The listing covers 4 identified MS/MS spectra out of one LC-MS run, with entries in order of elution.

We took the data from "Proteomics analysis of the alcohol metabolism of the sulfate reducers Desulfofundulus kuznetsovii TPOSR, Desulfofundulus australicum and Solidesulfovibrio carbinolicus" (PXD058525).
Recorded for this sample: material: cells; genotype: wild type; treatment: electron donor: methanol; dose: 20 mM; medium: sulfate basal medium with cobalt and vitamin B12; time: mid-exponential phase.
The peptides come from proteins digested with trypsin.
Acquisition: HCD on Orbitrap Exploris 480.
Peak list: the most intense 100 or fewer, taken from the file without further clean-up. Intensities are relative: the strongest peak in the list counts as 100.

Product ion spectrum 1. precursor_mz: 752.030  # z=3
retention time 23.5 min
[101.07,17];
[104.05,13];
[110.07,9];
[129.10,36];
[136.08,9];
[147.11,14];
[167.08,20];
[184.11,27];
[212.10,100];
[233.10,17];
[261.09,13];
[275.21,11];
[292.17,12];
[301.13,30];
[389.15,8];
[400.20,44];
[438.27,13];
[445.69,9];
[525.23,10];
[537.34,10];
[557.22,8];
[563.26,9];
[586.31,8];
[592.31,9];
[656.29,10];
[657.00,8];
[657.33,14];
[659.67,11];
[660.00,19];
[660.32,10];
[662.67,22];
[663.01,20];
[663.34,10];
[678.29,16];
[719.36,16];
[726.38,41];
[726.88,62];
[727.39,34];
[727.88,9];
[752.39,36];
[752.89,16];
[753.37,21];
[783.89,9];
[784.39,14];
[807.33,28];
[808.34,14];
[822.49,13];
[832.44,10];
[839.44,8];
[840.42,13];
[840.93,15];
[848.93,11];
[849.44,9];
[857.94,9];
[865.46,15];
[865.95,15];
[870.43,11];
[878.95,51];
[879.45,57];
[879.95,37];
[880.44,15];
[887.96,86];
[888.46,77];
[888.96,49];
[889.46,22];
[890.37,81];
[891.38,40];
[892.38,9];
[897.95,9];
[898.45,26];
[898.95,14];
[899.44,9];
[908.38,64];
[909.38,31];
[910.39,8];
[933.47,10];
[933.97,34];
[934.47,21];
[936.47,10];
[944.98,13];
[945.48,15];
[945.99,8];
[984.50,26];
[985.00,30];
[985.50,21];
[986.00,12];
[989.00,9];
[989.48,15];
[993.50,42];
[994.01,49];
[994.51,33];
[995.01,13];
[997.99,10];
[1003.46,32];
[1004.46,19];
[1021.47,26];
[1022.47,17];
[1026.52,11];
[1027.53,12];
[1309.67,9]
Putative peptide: MEQADLDPAEKGHIAMDNIR (prob. 0.90)
Explained intensity: 15%
Order not shown by the fragments: M1-E2, P8-K11, G12-H13, A15-R20
Assignments:
101.07: immonium Q
104.05: immonium M
110.07: immonium H
233.10: a(2)
261.09: b(2)
389.15: b(3)
719.36: y(6)
726.38: y(13)^2
726.88: y(13)^2 M+1
727.39: y(13)^2 M+2
783.89: y(14)^2
784.39: y(14)^2 M+1
832.44: y(7)
840.42: y(15)^2
897.95: y(16)^2
933.47: y(17)^2
989.00: y(18)-17^2
1026.52: y(9)
1027.53: y(9) M+1

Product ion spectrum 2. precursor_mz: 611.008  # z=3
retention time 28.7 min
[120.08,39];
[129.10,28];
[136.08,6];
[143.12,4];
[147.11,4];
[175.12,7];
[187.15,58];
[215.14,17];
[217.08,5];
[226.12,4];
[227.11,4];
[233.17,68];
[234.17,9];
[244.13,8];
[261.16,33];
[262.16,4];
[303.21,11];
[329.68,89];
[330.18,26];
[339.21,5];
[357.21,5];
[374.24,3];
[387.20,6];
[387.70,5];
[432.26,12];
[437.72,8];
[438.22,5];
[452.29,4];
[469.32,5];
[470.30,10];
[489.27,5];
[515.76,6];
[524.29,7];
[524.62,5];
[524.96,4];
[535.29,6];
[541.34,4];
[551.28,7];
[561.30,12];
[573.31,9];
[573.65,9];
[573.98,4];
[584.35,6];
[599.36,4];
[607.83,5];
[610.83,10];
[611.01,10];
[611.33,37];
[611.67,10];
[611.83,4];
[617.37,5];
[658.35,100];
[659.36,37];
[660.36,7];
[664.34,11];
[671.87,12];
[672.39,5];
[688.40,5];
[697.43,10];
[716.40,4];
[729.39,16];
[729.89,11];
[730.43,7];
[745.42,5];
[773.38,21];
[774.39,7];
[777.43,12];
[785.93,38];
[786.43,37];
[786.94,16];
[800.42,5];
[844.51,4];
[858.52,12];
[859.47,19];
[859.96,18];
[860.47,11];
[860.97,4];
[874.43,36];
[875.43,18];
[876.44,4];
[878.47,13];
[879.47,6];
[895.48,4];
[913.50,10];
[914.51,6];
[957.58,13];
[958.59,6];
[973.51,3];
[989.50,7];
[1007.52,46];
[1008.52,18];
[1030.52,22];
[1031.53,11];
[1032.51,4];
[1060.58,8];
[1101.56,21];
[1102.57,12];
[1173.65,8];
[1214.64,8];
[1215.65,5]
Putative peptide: LFLDKLAGVTDPEEKR (prob. 0.99)
Explained intensity: 70%
Order not shown by the fragments: none
Assignments:
120.08: immonium F
175.12: y(1)
217.08: TD internal
227.11: PE internal
233.17: a(2)
234.17: a(2) M+1
244.13: DK internal
261.16: b(2)
262.16: b(2) M+1
303.21: y(2)
329.68: y(5)^2
330.18: y(5)^2 M+1
357.21: b(6)-17^2
374.24: b(3)
387.20: y(6)^2
387.70: y(6)^2 M+1
432.26: y(3)
437.72: y(7)^2
438.22: y(7)^2 M+1
470.30: LDKL internal
489.27: b(4)
515.76: y(9)^2
524.29: y(14)^3
524.62: y(14)^3 M+1
551.28: y(10)^2
561.30: y(4)
573.31: y(15)^3
573.65: y(15)^3 M+1
573.98: y(15)^3 M+2
599.36: b(5)-18
607.83: y(11)^2
611.01: precursor^3
617.37: b(5)
658.35: y(5)
659.36: y(5) M+1
660.36: y(5) M+2
671.87: y(12)^2
729.39: y(13)^2
729.89: y(13)^2 M+1
773.38: y(6)
777.43: y(14)-17^2
785.93: y(14)^2
786.43: y(14)^2 M+1
786.94: y(14)^2 M+2
858.52: b(8)
859.47: y(15)^2
859.96: y(15)^2 M+1
860.47: y(15)^2 M+2
860.97: y(15)^2 M+3
874.43: y(7)
875.43: y(7) M+1
957.58: b(9)
973.51: y(8)
1030.52: y(9)
1031.53: y(9) M+1
1101.56: y(10)
1102.57: y(10) M+1
1173.65: b(11)
1214.64: y(11)
1215.65: y(11) M+1
Looks chimeric with: TIETIESMGLK (2+), giving y(1) 147.11, b(2) 215.14, y(5) 535.29, y(6) 664.34, b(7) 774.39, y(8) 878.47, y(9) 1007.52

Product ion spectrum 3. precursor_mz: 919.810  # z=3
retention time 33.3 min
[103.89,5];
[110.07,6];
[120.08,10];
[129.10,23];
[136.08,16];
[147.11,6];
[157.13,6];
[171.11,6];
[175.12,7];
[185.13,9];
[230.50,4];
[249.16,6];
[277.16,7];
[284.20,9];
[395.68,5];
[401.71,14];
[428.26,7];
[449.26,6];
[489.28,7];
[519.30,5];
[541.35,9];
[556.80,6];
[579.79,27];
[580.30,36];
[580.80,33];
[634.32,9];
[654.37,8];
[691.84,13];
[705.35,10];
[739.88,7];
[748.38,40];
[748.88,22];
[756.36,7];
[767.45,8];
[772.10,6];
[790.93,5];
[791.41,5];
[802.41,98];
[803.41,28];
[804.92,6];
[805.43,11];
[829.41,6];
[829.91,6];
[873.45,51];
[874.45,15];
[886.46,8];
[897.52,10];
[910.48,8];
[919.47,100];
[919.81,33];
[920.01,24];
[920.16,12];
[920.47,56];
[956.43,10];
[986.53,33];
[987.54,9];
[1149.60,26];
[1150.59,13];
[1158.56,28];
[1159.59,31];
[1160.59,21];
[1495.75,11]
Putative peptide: ISARLPEAGQEDLDIYLAPSEGSAVR (prob. 0.90)
Explained intensity: 49%
Order not shown by the fragments: I1-R4, P6-E7, A8-D12, L13-D14, S20-E21, G22-V25
Assignments:
136.08: immonium Y
157.13: LA-28 internal
171.11: AV internal
175.12: y(1)
185.13: LA internal
249.16: IY-28 internal
277.16: IY internal
401.71: y(8)^2
428.26: b(4)
489.28: y(5)
541.35: b(5)
634.32: b(12)^2
705.35: y(7)
748.38: b(14)^2
748.88: b(14)^2 M+1
767.45: b(7)
802.41: y(8)
803.41: y(8) M+1
804.92: b(15)^2
805.43: b(15)^2 M+1
873.45: y(9)
874.45: y(9) M+1
886.46: b(16)^2
919.81: precursor^3
986.53: y(10)
987.54: y(10) M+1
1149.60: y(11)
1150.59: y(11) M+1
1495.75: b(14)

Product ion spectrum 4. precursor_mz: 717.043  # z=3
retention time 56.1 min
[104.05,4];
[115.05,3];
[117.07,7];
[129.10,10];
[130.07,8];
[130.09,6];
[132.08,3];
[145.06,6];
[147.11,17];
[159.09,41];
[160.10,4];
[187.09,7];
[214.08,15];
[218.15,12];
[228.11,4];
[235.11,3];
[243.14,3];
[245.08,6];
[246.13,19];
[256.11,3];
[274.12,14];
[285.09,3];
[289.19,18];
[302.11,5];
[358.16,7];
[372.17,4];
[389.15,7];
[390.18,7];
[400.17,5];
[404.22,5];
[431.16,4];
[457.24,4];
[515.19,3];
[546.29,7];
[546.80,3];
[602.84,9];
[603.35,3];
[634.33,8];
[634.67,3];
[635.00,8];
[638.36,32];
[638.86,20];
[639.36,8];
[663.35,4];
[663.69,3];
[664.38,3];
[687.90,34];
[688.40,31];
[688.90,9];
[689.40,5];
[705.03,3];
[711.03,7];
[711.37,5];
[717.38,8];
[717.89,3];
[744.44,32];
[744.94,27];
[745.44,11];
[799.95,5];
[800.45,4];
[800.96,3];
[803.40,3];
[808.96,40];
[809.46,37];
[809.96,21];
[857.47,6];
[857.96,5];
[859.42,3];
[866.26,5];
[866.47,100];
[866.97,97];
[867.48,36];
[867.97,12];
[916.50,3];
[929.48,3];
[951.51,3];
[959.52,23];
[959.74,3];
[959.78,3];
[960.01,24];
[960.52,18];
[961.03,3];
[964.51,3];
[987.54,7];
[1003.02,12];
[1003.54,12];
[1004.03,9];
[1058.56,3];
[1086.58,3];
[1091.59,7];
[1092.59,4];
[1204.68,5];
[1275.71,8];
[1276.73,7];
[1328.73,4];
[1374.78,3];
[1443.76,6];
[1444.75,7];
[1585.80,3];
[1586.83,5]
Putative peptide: GSSWDELVALGVRDFLDAAK (prob. 0.99)
Explained intensity: 83%
Order not shown by the fragments: G1-S2, G11-D14, F15-L16
Assignments:
117.07: a(2)
129.10: y(1)-18
130.09: y(1)-17
145.06: b(2)
147.11: y(1)
159.09: immonium W
160.10: immonium W M+1
214.08: b(3)-18
218.15: y(2)
243.14: EL internal
245.08: DE internal
246.13: SW-28 internal
256.11: SW-18 internal
274.12: SW internal
289.19: y(3)
302.11: WD internal
358.16: DEL internal
389.15: SWD internal
400.17: b(4)-18
404.22: y(4)
431.16: WDE internal
457.24: DELV internal
515.19: b(5)-18
546.29: y(10)^2
546.80: y(10)^2 M+1
602.84: y(11)^2
603.35: y(11)^2 M+1
638.36: y(12)^2
638.86: y(12)^2 M+1
639.36: y(12)^2 M+2
664.38: y(6)
687.90: y(13)^2
688.40: y(13)^2 M+1
688.90: y(13)^2 M+2
689.40: y(13)^2 M+3
711.03: precursor-18^3
744.44: y(14)^2
744.94: y(14)^2 M+1
745.44: y(14)^2 M+2
799.95: y(15)-18^2
800.45: y(15)-18^2 M+1
808.96: y(15)^2
809.46: y(15)^2 M+1
809.96: y(15)^2 M+2
857.47: y(16)-18^2
857.96: y(16)-17^2
866.47: y(16)^2
866.97: y(16)^2 M+1
867.48: y(16)^2 M+2
867.97: y(16)^2 M+3
959.52: y(17)^2
960.01: y(17)^2 M+1
960.52: y(17)^2 M+2
961.03: y(17)^2 M+3
1003.02: y(18)^2
1091.59: y(10)
1092.59: y(10) M+1
1204.68: y(11)
1275.71: y(12)
1374.78: y(13)